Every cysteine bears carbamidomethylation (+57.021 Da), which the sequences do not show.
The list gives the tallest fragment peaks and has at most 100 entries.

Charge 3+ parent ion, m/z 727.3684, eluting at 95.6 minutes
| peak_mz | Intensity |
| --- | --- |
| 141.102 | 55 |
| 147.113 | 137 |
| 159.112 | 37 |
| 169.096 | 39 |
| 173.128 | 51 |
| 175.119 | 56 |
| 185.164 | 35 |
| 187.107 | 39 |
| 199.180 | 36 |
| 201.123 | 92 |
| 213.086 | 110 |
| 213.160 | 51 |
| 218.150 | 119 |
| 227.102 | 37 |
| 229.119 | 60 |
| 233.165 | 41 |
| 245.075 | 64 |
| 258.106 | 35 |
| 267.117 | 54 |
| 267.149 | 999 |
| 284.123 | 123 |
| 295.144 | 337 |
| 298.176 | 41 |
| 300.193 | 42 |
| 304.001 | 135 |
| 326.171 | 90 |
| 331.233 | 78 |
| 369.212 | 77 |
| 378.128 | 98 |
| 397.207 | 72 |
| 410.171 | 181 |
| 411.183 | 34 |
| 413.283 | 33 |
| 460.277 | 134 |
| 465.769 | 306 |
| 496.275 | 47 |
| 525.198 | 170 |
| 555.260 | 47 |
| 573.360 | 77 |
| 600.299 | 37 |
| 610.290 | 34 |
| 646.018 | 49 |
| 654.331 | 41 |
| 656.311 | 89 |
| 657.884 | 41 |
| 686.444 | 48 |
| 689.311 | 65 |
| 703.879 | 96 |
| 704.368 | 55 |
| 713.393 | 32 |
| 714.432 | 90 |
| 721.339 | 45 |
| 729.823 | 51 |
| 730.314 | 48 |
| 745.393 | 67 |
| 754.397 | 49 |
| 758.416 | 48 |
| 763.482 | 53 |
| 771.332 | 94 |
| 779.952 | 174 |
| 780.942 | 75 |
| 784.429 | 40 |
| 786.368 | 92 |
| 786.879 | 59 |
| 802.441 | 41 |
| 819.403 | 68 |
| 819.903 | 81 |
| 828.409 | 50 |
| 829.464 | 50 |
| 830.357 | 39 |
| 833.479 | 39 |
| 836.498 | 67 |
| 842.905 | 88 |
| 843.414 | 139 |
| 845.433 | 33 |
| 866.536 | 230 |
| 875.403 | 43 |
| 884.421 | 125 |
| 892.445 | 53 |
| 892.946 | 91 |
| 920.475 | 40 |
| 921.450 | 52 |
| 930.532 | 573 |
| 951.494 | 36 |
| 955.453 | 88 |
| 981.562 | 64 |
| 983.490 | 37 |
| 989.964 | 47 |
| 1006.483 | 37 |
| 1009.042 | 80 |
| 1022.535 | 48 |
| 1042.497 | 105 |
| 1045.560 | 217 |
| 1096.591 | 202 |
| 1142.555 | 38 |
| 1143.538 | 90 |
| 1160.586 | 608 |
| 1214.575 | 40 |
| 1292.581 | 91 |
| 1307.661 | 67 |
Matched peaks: 175.119: y1 +R | 555.260: y4 +HNE | 656.311: y5 +T | 771.332: y6 +D | 884.421: y7 +L | 955.453: y8 +A | 1042.497: y9 +S | 1143.538: y10 +T | 1214.575: y11 +A | 729.823: y13++ +DE | 786.368: y14++ +L | 842.905: y15++ +L | 892.445: y16++ +V | 169.096: b2 +AP | 284.123: b3 +D | 397.207: b4 +I | 496.275: b5 +V | 141.102: a2 | 369.212: a4 | 843.414: y15++ isotope | 892.946: y16++ isotope
Ranking:
- APDIVLLDEATSALDTHNER, 0.90
PTMs: none
Elemental formula: C92H150N26O35
Precursor error: +3.5 ppm
Bonds covered: 15 of 19
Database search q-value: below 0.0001
Taxon: Bos taurus
Precursor neutral mass: 2179.083 Da
Order not fixed by the main ion series: A1-P2, D8-E9, H17-E19
Probable co-eluting peptide: FFDDPM[Oxidation]LLELAK, 2+, precursor 727.87. Ions: 147.113: y1 | 218.150: y2 | 295.144: b2 | 331.233: y3 | 410.171: b3 | 460.277: y4 | 525.198: b4 | 573.360: y5 | 686.444: y6 | 833.479: y7 | 930.532: y8 | 1045.560: y9 | 1160.586: y10

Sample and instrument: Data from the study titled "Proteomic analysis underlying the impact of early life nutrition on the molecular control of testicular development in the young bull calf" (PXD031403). Sample origin: Bos taurus. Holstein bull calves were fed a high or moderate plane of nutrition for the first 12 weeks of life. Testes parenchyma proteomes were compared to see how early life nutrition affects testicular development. Experimental condition: material: testes parenchyma. Protein cleavage by trypsin. Fragmentation: HCD; instrument: Q Exactive.